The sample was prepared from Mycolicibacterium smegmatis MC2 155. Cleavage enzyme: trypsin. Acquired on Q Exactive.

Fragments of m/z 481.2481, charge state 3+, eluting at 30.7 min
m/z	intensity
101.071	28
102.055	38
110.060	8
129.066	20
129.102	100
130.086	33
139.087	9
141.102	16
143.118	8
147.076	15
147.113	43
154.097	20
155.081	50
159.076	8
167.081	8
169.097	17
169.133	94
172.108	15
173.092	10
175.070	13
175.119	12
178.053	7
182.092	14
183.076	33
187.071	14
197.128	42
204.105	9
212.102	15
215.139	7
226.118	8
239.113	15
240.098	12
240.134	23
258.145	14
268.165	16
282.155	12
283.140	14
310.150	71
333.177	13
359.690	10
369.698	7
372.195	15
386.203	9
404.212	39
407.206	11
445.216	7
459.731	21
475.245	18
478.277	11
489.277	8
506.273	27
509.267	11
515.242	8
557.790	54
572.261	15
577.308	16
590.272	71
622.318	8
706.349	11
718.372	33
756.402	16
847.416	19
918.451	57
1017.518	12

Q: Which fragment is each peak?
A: {"y1 +K": 147.113, "y3 +GE": 333.177, "y4 +A": 404.212, "y6 +GE": 590.272, "y7 +K": 718.372, "y7++": 359.690, "y8 +E": 847.416, "y9 +A": 918.451, "y9++": 459.731, "y10 +V": 1017.518, "y10++": 509.267, "y11++ +P": 557.790, "y1-H2O": 129.102, "y1-NH3": 130.086, "y2-H2O": 258.145, "y4-H2O": 386.203, "y5-H2O": 515.242, "y6-H2O": 572.261, "b2-H2O": 182.092, "b2-NH3": 183.076, "b3-H2O": 239.113, "b3-NH3": 240.098, "b4-H2O": 310.150, "b5-H2O": 407.206, "b6-H2O": 506.273, "b7-H2O": 577.308, "b8-H2O": 706.349, "a1": 101.071, "a2": 172.108, "p-H2O+++": 475.245, "int(AG)": 129.066, "int(AP-CO)": 141.102, "int(GE-CO)": 159.076, "int(AP)": 169.097, "int(PV-CO)": 169.133, "int(GE)": 187.071, "int(PV)": 197.128, "int(GAP)": 226.118, "int(APV)": 268.165, "imm. E": 102.055}

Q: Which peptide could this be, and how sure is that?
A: QAGAPVAEKGEAGEK [99%]

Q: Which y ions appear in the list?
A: y1, y3, y4, y6, y7, y8, y9, y10 and y11.